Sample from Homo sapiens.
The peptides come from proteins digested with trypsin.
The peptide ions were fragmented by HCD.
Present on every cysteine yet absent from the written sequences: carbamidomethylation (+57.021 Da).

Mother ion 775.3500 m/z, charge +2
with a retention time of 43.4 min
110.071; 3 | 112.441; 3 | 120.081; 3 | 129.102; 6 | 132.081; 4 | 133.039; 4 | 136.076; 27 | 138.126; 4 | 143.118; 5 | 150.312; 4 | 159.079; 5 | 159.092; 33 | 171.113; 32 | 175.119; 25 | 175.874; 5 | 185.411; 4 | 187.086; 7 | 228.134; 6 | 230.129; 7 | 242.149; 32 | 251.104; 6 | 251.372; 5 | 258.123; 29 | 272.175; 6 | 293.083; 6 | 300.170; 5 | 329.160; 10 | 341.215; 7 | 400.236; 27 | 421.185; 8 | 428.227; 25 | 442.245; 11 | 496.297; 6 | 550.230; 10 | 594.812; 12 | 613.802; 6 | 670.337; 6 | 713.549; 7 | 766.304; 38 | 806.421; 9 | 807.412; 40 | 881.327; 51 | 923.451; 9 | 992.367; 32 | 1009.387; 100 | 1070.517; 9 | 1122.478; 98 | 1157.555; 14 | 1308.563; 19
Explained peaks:
y1 175.12
y3 421.19
y4 550.23
y6 766.30
y7 881.33
y8 1009.39
y9 1122.48
y10 1308.56
b2 171.11
b3 242.15
b4 428.23
y8-NH3 992.37
a2 143.12
a4 400.24
int. AW-CO 230.13
int. AW 258.12
int. WL-CO 272.18
int. WL 300.17
int. AAW 329.16
int. AAWL 442.25
imm. W 159.09
Sequences that fit:
1) VAAWLQDSEEMDR, near certain, 99%
Formula: C65H100N18O24S
Calculated mass: 1548.6879 Da
Bonds covered: 9 of 12
Protein: Oxysterol-binding protein-related protein 6 (OSBPL6, Q9BZF3)
Species: Homo sapiens
Measured neutral mass: 1548.685 Da